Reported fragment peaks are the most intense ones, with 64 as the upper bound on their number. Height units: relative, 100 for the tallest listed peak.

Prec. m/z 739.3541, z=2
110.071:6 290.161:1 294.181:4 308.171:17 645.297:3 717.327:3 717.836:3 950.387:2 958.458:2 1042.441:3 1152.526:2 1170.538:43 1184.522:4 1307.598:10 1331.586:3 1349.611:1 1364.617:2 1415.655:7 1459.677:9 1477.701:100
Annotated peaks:
y2 +FK	294.181
y8	958.458
y10 +PD	1170.538
y11 +H	1307.598
y12 +G	1364.617
b3 +LGH	308.171
b11	1184.522
b12 +F	1331.586
y10-H2O	1152.526
y11-H2O²⁺	645.297
b3-H2O	290.161
precursor	1477.701
imm(H)	110.071
Plausible peptides:
1) LGHPDTLNQGEFK with a sodium ion in place of a proton (+21.982 Da) (unlocalised), good
Taxon: Homo sapiens | Observed mass: 1476.694 Da

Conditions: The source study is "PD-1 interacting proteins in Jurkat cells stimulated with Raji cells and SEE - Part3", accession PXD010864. In terms of species, the sample is from Homo sapiens. The peptides result from digestion with trypsin. Analysis was carried out on Orbitrap Fusion Lumos. Fragment peaks have been charge-reduced to 1+ wherever their charge could be determined.